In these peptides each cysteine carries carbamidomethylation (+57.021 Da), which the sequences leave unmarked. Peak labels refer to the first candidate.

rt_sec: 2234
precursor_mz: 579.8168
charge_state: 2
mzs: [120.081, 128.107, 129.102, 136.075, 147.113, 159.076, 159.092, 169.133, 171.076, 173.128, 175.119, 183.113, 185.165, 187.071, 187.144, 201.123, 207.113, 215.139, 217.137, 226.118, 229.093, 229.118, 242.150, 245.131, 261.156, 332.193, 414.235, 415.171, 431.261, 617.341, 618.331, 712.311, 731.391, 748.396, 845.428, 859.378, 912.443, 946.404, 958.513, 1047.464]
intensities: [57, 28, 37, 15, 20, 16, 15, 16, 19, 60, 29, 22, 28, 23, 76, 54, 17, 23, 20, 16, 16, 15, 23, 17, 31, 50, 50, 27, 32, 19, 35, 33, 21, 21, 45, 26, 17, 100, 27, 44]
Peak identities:
ion	m/z
y1	147.11
y2	261.16
y3	332.19
y4	431.26
y5	617.34
y6	731.39
y7	845.43
y8	958.51
b2	201.12
y1-H2O	129.10
y4-NH3	414.24
b2-H2O	183.11
a2	173.13
internal-NNW	415.17
immonium W	159.09
Best candidate: VTINNWVANK
Certainty: 99%
Other contenders: none found
PTMs: none
Molecular formula: C52H83N15O15
Theoretical neutral mass: 1157.6193 Da
Error: -0.2 ppm
Intensity explained: 41%
Source protein: Antithrombin-III (Serpinc1, P32261)
Measured neutral mass: 1157.619 Da
Order taken from the database: V1-T2

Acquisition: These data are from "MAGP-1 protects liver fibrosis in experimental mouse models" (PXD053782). Species: Mus musculus. Conditions of this sample: material: liver extracellular matrix scaffold; genotype: wild type (Mfap2+/+ littermate); treatment: carbon tetrachloride (CCl4) injection; time: 8 weeks of CCl4; extract: decellularized insoluble matrix, in-solution digest. Digested with trypsin. These are HCD spectra acquired on LTQ Orbitrap Elite.